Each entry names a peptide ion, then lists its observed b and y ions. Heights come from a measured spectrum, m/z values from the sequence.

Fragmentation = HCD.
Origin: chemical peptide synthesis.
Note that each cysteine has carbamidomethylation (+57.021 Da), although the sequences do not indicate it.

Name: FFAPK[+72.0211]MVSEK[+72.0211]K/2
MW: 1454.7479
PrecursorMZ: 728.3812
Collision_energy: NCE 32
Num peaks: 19
147.113 39 y1
295.144 69 b2
347.229 13 y2
366.181 18 b3
397.210 2 y6(2+)
476.271 6 y3
497.268 13 y7(2+)
545.794 80 y8(2+)
555.270 3 b9(2+)
563.304 38 y4
581.313 23 y9(2+)
662.372 20 y5
663.350 2 b5
793.412 29 y6
893.459 1 b7
993.529 14 y7
1090.581 100 y8
1161.618 17 y9
1309.650 3 b10

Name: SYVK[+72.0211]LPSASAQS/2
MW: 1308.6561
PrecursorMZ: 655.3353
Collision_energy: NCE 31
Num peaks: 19
106.050 14 y1
234.108 42 y2
251.103 89 b2
305.146 9 y3
350.171 36 b3
392.178 5 y4
424.232 6 b7(2+)
459.750 2 b8(2+)
503.266 1 b9(2+)
550.247 1 y6
550.287 62 b4
647.299 100 y7
663.371 54 b5
760.384 21 y8
918.493 5 b8
960.500 1 y9
1005.525 15 b9
1059.568 1 y10
1204.621 1 b11

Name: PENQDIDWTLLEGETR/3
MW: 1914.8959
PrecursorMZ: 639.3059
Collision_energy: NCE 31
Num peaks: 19
175.119 48 y1
227.103 6 b2
276.167 56 y2
341.146 4 b3
352.682 3 y6(2+)
405.209 9 y3
462.231 74 y4
469.204 1 b4
552.788 6 y9(2+)
584.231 10 b5
591.273 100 y5
697.315 1 b6
704.357 56 y6
788.386 1 y13(2+)
812.342 6 b7
845.408 10 y14(2+)
998.421 1 b8
1104.568 7 y9
1219.595 1 y10

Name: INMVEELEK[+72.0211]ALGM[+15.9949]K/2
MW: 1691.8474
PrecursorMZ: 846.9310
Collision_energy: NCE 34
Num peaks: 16
147.113 11 y1
228.134 100 b2
294.148 8 y2
351.170 24 y3
359.175 31 b3
464.254 16 y4
535.291 15 y5
716.328 4 b6
735.407 11 y6
864.450 11 y7
977.534 8 y8
1106.576 11 y9
1158.571 3 b9
1235.619 22 y10
1334.687 12 y11
1465.728 4 y12

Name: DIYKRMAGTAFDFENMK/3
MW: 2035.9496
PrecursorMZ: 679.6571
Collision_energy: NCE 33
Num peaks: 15
147.113 99 y1
229.118 31 b2
278.153 9 y2
392.171 8 y6(2+)
392.196 35 y3
468.242 33 b8(2+)
521.239 19 y4
668.307 40 y5
676.378 18 b5
783.334 55 y6
930.403 100 y7
1001.440 46 y8
1102.487 14 y9
1159.509 95 y10
1230.546 33 y11

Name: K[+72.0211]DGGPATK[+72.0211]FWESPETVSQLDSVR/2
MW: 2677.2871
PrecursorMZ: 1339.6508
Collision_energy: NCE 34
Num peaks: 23
175.119 27 y1
274.187 5 y2
316.150 7 b2
361.219 44 y3
373.172 7 b3
476.246 13 y4
589.330 11 y5
598.283 5 b6
681.322 15 b11(2+)
699.331 13 b7
717.389 10 y6
804.421 40 y7
899.447 5 b8
903.489 15 y8
1004.537 21 y9
1046.515 10 b9
1230.632 95 y11
1232.595 6 b10
1317.664 100 y12
1446.707 51 y13
1632.786 70 y14
1779.855 47 y15
1979.971 9 y16

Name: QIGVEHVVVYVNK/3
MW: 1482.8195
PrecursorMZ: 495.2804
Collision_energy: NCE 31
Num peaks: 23
147.113 79 y1
242.150 8 b2
261.156 80 y2
299.171 8 b3
332.674 3 b6(2+)
360.224 58 y3
382.208 12 b7(2+)
398.240 1 b4
479.279 43 y8(2+)
523.287 62 y4
527.282 1 b5
543.801 30 y9(2+)
593.335 13 y10(2+)
612.343 5 b11(2+)
621.846 65 y11(2+)
622.356 100 y5
664.341 6 b6
678.388 25 y12(2+)
721.424 71 y6
820.493 20 y7
957.552 11 y8
961.547 1 b9
1086.594 5 y9

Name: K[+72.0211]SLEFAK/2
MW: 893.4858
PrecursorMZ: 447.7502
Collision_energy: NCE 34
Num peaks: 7
147.113 100 y1
218.150 39 y2
288.155 10 b2
339.179 13 b5(2+)
365.218 55 y3
401.239 11 b3
494.261 25 y4

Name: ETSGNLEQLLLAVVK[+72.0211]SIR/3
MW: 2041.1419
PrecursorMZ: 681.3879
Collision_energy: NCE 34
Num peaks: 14
175.119 36 y1
288.203 16 y2
375.235 26 y3
575.351 45 y4
674.420 68 y5
731.321 6 b7
773.488 67 y6
844.525 100 y7
859.379 16 b8
957.609 69 y8
972.463 21 b9
1070.693 18 y9
1085.547 11 b10
1183.777 6 y10

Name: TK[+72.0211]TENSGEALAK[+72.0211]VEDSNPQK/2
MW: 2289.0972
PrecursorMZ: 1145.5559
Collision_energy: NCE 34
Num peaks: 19
147.113 8 y1
302.171 88 b2
372.224 100 y3
403.219 39 b3
486.267 16 y4
532.261 12 b4
573.299 31 y5
688.326 31 y6
817.369 69 y7
916.437 50 y8
1103.521 9 b10
1116.553 35 y9
1187.590 52 y10
1300.674 30 y11
1371.711 31 y12
1500.754 10 y13
1557.776 21 y14
1644.807 16 y15
1758.850 9 y16

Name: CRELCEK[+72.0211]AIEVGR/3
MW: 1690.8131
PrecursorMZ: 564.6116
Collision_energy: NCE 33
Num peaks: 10
175.119 82 y1
232.140 12 y2
287.171 7 y5(2+)
331.209 31 y3
422.748 4 y7(2+)
460.251 62 y4
573.336 80 y5
644.373 100 y6
844.489 18 y7
973.531 6 y8

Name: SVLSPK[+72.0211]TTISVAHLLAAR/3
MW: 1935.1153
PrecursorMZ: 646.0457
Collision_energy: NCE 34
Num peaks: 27
175.119 36 y1
187.108 100 b2
246.156 4 y2
300.192 31 b3
317.193 19 y3
340.714 15 y6(2+)
376.232 6 y7(2+)
387.224 13 b4
430.277 30 y4
469.283 10 y9(2+)
525.825 4 y10(2+)
543.361 32 y5
576.348 11 y11(2+)
626.872 23 y12(2+)
680.420 38 y6
726.930 15 y13(2+)
751.457 49 y7
775.457 65 y14(2+)
810.472 4 b15(2+)
818.973 13 y15(2+)
850.526 22 y8
875.515 3 y16(2+)
937.558 92 y9
1050.642 41 y10
1151.690 50 y11
1252.737 89 y12
1452.853 10 y13

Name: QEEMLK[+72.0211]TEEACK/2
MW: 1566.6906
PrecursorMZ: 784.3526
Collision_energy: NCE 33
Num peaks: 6
147.113 52 y1
258.108 46 b2
387.151 47 b3
831.392 42 b6
932.439 96 b7
1061.482 100 b8

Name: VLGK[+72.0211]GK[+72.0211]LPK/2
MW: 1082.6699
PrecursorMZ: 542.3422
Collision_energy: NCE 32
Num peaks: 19
147.113 6 y1
213.160 33 b2
244.166 39 y2
270.181 3 b3
307.697 1 y5(2+)
357.250 10 y3
407.755 6 y6(2+)
436.266 8 y7(2+)
470.297 4 b4
492.808 20 y8(2+)
527.319 1 b5
557.366 2 y4
614.387 42 y5
727.435 2 b6
814.503 9 y6
840.519 1 b7
871.525 100 y7
937.572 1 b8
984.609 12 y8